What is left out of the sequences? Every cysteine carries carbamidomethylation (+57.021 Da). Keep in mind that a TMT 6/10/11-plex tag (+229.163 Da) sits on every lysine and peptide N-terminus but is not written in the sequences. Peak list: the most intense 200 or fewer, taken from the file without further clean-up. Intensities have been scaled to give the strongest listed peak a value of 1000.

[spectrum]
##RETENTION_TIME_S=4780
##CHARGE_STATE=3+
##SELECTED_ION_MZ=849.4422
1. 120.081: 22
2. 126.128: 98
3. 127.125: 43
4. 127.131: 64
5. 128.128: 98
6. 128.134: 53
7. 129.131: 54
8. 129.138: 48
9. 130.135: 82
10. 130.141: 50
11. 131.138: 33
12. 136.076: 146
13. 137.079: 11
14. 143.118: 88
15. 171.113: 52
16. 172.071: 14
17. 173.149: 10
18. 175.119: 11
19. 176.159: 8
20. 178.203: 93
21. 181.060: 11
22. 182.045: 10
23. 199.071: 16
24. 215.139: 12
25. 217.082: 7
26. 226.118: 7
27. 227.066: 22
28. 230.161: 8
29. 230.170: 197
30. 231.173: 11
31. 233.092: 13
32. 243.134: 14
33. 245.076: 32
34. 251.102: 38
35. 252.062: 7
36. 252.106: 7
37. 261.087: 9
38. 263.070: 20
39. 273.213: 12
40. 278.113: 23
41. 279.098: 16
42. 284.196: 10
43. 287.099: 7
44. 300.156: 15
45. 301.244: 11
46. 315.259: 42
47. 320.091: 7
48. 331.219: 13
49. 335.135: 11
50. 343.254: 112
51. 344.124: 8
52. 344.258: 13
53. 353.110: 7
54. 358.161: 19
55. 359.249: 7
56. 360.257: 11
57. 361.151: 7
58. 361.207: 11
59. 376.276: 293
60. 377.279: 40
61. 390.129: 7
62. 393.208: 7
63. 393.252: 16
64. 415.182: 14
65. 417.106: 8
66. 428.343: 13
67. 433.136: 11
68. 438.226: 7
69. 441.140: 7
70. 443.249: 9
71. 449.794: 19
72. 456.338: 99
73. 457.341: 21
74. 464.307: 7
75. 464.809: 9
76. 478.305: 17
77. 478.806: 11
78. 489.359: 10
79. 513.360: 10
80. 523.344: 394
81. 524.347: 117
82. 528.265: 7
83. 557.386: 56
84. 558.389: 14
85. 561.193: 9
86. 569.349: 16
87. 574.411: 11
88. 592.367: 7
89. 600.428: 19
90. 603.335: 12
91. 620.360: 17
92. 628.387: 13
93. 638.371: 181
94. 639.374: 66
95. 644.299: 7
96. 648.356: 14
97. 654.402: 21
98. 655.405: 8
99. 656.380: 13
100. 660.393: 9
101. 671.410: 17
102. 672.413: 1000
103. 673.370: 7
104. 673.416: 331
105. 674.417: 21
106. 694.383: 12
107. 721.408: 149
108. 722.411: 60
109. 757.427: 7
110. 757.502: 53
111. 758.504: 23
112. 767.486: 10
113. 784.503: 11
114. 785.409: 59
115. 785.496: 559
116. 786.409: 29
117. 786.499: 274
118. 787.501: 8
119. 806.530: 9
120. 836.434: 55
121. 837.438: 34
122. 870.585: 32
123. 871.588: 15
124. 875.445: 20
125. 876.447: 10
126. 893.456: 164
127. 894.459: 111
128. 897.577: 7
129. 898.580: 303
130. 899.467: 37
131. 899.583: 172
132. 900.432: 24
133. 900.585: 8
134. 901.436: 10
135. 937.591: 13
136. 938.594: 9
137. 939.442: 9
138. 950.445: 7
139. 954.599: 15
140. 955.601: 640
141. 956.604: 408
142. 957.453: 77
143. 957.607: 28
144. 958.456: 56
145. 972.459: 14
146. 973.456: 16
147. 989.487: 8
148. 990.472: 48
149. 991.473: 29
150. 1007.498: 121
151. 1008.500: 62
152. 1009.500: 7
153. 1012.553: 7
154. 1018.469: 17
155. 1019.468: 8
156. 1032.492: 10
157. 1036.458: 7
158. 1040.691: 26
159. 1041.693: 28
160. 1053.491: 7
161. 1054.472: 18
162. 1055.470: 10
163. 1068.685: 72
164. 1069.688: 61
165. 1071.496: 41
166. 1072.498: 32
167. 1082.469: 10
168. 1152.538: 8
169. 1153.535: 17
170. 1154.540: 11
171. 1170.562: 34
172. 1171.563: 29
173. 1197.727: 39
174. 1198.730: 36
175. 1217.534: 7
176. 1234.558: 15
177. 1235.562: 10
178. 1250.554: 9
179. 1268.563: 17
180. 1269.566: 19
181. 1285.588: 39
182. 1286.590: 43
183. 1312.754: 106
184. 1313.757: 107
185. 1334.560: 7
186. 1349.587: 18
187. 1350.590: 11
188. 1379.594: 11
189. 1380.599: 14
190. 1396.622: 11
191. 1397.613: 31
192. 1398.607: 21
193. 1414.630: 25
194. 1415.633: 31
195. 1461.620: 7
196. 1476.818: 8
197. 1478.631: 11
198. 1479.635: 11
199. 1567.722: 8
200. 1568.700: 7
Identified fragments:
mz,ion
376.276,y1
523.344,y2
638.371,y3
785.409,y4
393.208,y4 2+
900.432,y5
957.453,y6
1071.496,y7
1234.558,y8
1349.587,y9
1478.631,y10
343.254,b1
456.338,b2
557.386,b3
672.413,b4
785.496,b5
898.580,b6
955.601,b7
1068.685,b8
1197.727,b9
1312.754,b10
359.249,y1-NH3
620.360,y3-H2O
721.408,y4-CH4SO
361.207,y4-CH4SO 2+
836.434,y5-CH4SO
893.456,y6-CH4SO
939.442,y6-H2O
1007.498,y7-CH4SO
1053.491,y7-H2O
1054.472,y7-NH3
1170.562,y8-CH4SO
1217.534,y8-NH3
1285.588,y9-CH4SO
1414.630,y10-CH4SO
654.402,b4-H2O
767.486,b5-H2O
937.591,b7-H2O
315.259,a1
428.343,a2
757.502,a5
870.585,a6
1040.691,a8
143.118,LG-CO internal
171.113,LG internal
172.071,NG internal
199.071,TD-H2O internal
215.139,LT internal
217.082,TD internal
227.066,ED-H2O internal
243.134,IE internal
245.076,ED internal
251.102,DY-CO internal
263.070,DM[+15.9949] internal
278.113,YN internal
279.098,DY internal
284.196,ILG internal
287.099,NGD internal
300.156,GIE internal
320.091,GDM[+15.9949] internal
335.135,YNG internal
358.161,IED internal
415.182,GIED internal
443.249,LTDI internal
120.081,immonium F
136.076,immonium Y
230.170,cleaved tag
126.128,reporter
127.125,reporter
127.131,reporter
128.128,reporter
128.134,reporter
129.131,reporter
129.138,reporter
130.135,reporter
130.141,reporter
131.138,reporter
137.079,immonium Y iso1
231.173,cleaved tag iso1
252.106,DY-CO internal iso1
344.258,b1 iso1
377.279,y1 iso1
457.341,b2 iso1
524.347,y2 iso1
558.389,b3 iso1
639.374,y3 iso1
655.405,b4-H2O iso1
673.416,b4 iso1
674.417,b4 iso2
722.411,y4-CH4SO iso1
758.504,a5 iso1
786.409,y4 iso1
786.499,b5 iso1
787.501,b5 iso2
837.438,y5-CH4SO iso1
871.588,a6 iso1
894.459,y6-CH4SO iso1
899.583,b6 iso1
900.585,b6 iso2
901.436,y5 iso1
938.594,b7-H2O iso1
956.604,b7 iso1
957.607,b7 iso2
958.456,y6 iso1
1008.500,y7-CH4SO iso1
1009.500,y7-CH4SO iso2
1041.693,a8 iso1
1055.470,y7-NH3 iso1
1069.688,b8 iso1
1072.498,y7 iso1
1171.563,y8-CH4SO iso1
1198.730,b9 iso1
1235.562,y8 iso1
1286.590,y9-CH4SO iso1
1313.757,b10 iso1
1350.590,y9 iso1
1415.633,y10-CH4SO iso1
1479.635,y10 iso1
Putative peptide: LLTDILGIEDYNGDM[+15.9949]DFK - 99%
Modifications: oxidation on M15
Elemental formula: C108[13C]8H182N22[15N]2O37S
Explained intensity: 89%
Cleavages seen: 17 of 17
Taxon: Mus musculus
Observed mass: 2545.305 Da
Stretches of unproven order: none

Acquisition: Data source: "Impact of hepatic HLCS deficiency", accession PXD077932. Sample origin: Mus musculus. Conditions of this sample: run type: fraction series; material: liver; genotype: Hlcs floxed; time: 24 h fasted; tmt mix: eGFP-injected control and iCre-injected Hlcs liver knockout; fraction: 8. The proteins had been digested by trypsin. Mass spectrometer: Orbitrap Fusion Lumos. Fragmentation method: HCD.